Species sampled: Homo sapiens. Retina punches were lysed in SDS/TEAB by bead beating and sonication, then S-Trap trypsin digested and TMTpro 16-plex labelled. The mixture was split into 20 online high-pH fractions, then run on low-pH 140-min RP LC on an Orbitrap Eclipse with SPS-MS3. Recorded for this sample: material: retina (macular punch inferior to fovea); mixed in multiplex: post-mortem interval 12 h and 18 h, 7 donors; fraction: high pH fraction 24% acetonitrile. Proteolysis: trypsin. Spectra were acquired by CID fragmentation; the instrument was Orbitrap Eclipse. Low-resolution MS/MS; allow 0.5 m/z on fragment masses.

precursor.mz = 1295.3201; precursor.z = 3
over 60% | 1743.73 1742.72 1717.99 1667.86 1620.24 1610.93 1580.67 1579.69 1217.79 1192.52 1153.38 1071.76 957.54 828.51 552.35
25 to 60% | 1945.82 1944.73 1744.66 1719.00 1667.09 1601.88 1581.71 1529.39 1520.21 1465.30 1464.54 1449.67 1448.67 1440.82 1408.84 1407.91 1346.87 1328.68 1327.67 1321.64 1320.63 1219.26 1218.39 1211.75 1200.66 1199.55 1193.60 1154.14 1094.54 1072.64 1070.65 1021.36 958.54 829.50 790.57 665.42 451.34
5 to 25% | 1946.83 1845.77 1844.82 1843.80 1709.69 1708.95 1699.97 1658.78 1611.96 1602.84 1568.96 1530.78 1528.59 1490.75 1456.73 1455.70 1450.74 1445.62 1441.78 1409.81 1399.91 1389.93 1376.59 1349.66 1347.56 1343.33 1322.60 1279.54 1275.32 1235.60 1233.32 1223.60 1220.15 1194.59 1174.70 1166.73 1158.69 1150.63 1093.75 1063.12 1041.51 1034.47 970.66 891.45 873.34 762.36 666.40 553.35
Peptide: (tmtpro)-NTELEDSVQQMYTTNQEQLQEIEYLTK(tmtpro) - 0.99
PTMs: a TMTpro tag on the N-terminus and a TMTpro tag on K27
Chemical formula: C155[13C]14H269N37[15N]4O60S
Theoretical neutral mass: 3882.9330 Da
Matched intensity: 50%
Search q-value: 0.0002
Species: Homo sapiens
Order not shown by the fragments: N1-L4, D6-V8, N15-E17
Ion assignments: 451.34 (y1) | 552.35 (y2) | 553.35 (y2+i) | 665.42 (y3) | 666.40 (y3+i) | 762.36 (b4) | 828.51 (y4) | 829.50 (y4+i) | 873.34 (b5-H2O) | 891.45 (b5) | 957.54 (y5) | 958.54 (y5+i) | 970.66 (y13²⁺) | 1070.65 (y6) | 1071.76 (y15²⁺) | 1153.38 (y16²⁺) | 1158.69 (b17²⁺) | 1192.52 (b8) | 1193.60 (b8+i) | 1199.55 (y7) | 1218.39 (y17²⁺) | 1279.54 (b19²⁺) | 1320.63 (b9) | 1321.64 (b9+i) | 1327.67 (y8) | 1343.33 (b20²⁺) | 1346.87 (y19²⁺) | 1407.91 (b21²⁺) | 1440.82 (y9) | 1441.78 (y9+i) | 1448.67 (b10) | 1449.67 (b10+i) | 1464.54 (b22²⁺) | 1528.59 (b23²⁺) | 1568.96 (y10) | 1579.69 (b11) | 1580.67 (b11+i) | 1667.09 (b25²⁺) | 1742.72 (b12) | 1743.73 (b12+i) | 1843.80 (b13) | 1844.82 (b13+i)